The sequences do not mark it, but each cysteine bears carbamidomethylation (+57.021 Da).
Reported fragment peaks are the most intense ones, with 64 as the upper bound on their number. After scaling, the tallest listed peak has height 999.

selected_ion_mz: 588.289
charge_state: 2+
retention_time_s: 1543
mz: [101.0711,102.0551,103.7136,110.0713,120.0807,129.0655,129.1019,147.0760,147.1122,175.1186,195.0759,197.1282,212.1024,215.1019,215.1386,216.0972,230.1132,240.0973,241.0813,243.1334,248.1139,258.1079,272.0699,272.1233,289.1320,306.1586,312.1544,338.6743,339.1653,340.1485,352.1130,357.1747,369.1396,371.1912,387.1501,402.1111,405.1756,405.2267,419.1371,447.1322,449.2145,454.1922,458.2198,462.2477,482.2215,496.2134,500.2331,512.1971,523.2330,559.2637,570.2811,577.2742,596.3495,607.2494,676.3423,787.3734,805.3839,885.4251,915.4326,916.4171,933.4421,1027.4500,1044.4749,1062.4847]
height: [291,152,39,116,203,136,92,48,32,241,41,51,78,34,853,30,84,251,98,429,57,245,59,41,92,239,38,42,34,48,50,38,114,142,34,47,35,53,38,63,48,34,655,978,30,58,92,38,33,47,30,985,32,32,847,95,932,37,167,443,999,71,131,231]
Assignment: LEQEVDGVMR
Chance of being right: 99%
Monoisotopic mass: 1174.5652 Da | Explained intensity: 85% | Backbone bonds with an ion: 9 of 9 | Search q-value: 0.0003 | Precursor neutral mass: 1174.563 Da
Peaks accounted for: imm Q = 101.0711; imm E = 102.0551; y1 = 175.1186; VD internal = 215.1019; a2 = 215.1386; EQ-CO internal = 230.1132; EQ-H2O internal = 240.0973; b2 = 243.1334; EQ internal = 258.1079; VDG internal = 272.1233; y2-NH3 = 289.1320; y2 = 306.1586; y6++ = 338.6743; QEV-H2O internal = 339.1653; QEV internal = 357.1747; EQE-H2O internal = 369.1396; b3 = 371.1912; EQE internal = 387.1501; y3 = 405.2267; y8-H2O++ = 458.2198; y4 = 462.2477; b4-H2O = 482.2215; b4 = 500.2331; y9-NH3++ = 523.2330; y5-H2O = 559.2637; y5 = 577.2742; y6 = 676.3423; y7-H2O = 787.3734; y7 = 805.3839; y8-H2O = 915.4326; y8-NH3 = 916.4171; y8 = 933.4421; y9-H2O = 1044.4749; y9 = 1062.4847

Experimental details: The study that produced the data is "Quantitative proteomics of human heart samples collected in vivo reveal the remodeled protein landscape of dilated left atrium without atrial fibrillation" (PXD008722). Source organism: Homo sapiens. Experimental condition: material: right atrium biopsy; clinical group: mitral valve regurgitation; fraction: 12. Digestion enzyme: trypsin. Precursors were fragmented using HCD; instrument: Q Exactive.